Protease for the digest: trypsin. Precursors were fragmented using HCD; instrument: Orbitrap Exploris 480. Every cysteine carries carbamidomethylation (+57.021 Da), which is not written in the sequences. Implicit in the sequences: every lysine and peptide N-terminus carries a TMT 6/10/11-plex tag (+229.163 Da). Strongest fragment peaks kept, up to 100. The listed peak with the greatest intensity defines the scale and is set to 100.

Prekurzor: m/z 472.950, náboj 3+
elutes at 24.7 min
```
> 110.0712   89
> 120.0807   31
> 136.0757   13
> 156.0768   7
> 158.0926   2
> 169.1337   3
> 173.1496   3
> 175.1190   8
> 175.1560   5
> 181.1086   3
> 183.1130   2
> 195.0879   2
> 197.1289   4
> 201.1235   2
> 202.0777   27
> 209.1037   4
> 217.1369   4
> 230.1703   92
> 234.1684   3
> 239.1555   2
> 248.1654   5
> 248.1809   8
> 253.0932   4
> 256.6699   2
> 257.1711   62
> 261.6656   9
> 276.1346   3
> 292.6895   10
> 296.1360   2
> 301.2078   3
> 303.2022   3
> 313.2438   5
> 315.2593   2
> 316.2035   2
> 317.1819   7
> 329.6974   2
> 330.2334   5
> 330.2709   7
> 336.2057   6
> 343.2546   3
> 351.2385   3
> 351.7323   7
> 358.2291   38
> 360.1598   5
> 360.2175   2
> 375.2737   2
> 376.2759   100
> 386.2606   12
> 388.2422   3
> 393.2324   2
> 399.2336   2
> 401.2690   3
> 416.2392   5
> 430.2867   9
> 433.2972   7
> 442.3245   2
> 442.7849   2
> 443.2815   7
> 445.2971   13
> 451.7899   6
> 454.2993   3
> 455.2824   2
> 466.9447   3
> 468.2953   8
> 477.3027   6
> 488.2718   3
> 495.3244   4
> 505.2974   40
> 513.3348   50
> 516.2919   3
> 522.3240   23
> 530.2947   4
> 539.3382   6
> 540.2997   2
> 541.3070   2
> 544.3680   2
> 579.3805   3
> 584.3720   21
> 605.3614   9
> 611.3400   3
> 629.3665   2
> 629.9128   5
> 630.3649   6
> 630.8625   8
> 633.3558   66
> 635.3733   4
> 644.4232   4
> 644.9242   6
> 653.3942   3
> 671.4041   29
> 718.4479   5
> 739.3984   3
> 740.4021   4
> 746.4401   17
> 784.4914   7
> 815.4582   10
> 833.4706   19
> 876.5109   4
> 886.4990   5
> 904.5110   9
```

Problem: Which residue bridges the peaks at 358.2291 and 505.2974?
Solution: Measured gap 147.0683 versus residue mass 147.0684: a match to phenylalanine (F).

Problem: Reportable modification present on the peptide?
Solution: Modifications to report: none.

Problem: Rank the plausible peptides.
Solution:
- QFQLSAHK, probability 0.99

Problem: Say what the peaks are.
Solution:
| m/z | ion |
|---|---|
| 376.28 | y_1 |
| 230.17 | tag ion |
| 110.07 | immonium H |
| 633.36 | b_3 |
| 257.17 | y_2++ |
| 513.33 | y_2 |
| 505.30 | b_2 |
| 358.23 | b_1 |
| 120.08 | immonium F |
| 671.40 | y_4 |
| 584.37 | y_3 |
| 833.47 | b_5 |
| 746.44 | b_4 |
| 292.69 | y_3++ |
| 815.46 | b_5-H2O |
| 904.51 | b_6 |
| 605.36 | a_3 |
| 784.49 | y_5 |
| 336.21 | y_4++ |
| 477.30 | a_2 |
| 886.50 | b_6-H2O |
| 330.23 | a_1 |
| 718.45 | a_4 |
| 209.10 | int AH |
| 876.51 | a_6 |
| 495.32 | y_2-H2O |
| 276.13 | int FQ |
| 653.39 | y_4-H2O |
| 466.94 | prec-H2O+++ |
| 181.11 | int AH-CO |
| 488.27 | b_2-NH3 |
| 296.14 | int SAH |
| 201.12 | int LS |
| 183.11 | int LS-H2O |

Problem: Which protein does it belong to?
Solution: Small ribosomal subunit protein uS10 (rpsJ, A0A0N0ZUR8, Chryseobacterium indologenes), residues 63 to 70.